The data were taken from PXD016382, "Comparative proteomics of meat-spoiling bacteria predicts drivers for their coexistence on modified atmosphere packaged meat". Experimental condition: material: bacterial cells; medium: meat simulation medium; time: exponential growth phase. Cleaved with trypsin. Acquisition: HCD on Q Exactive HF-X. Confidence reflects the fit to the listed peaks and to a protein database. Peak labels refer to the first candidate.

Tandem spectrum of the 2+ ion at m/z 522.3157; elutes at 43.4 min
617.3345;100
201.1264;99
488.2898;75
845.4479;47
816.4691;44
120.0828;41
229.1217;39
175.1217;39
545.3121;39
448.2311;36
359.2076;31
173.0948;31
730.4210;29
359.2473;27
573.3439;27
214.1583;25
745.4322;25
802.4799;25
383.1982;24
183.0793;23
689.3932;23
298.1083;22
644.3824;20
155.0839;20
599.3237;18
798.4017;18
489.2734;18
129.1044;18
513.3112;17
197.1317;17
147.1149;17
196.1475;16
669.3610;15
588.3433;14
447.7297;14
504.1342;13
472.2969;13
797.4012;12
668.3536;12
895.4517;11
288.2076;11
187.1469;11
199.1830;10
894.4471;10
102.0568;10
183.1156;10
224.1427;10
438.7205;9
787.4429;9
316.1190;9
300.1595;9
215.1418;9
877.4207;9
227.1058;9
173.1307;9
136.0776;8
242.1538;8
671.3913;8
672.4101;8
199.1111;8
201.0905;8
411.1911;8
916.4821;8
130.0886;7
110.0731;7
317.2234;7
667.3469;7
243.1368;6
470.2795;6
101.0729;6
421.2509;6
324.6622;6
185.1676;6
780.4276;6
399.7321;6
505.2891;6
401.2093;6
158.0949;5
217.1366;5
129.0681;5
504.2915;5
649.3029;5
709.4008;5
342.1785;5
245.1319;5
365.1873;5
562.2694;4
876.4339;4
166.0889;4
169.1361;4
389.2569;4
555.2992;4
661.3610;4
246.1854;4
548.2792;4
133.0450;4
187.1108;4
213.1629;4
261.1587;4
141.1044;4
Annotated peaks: [(101.0729, "a1"), (129.1044, "y1-H2O"), (130.0886, "y1-NH3"), (147.1149, "y1"), (214.1583, "a2"), (224.1427, "b2-H2O"), (242.1538, "b2"), (246.1854, "y2"), (317.2234, "y3"), (489.2734, "y5"), (513.3112, "parent-H2O++"), (588.3433, "y6"), (689.3932, "y7"), (709.4008, "b7-H2O"), (802.4799, "y8")]
Best hit: QILTVGDAVK
Certainty: 90%
Modified residues: none
Molecular formula: C46H82N12O15
Theoretical neutral mass: 1042.6023 Da
Precursor error: +14.0 ppm
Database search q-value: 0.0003
Protein match: Acyl carrier protein (acpA, A0A1D2KVW7)
Residues the ladder does not order: Q1-I2, G6-D7
Further peaks fit a co-eluting peptide: DIATVGEIAR (2+, m/z 522.80): y1 175.1217, b2 229.1217, b3 300.1595, y3 359.2473, b4 401.2093, y4 488.2898, y5 545.3121, y6 644.3824, y7 745.4322, y8 816.4691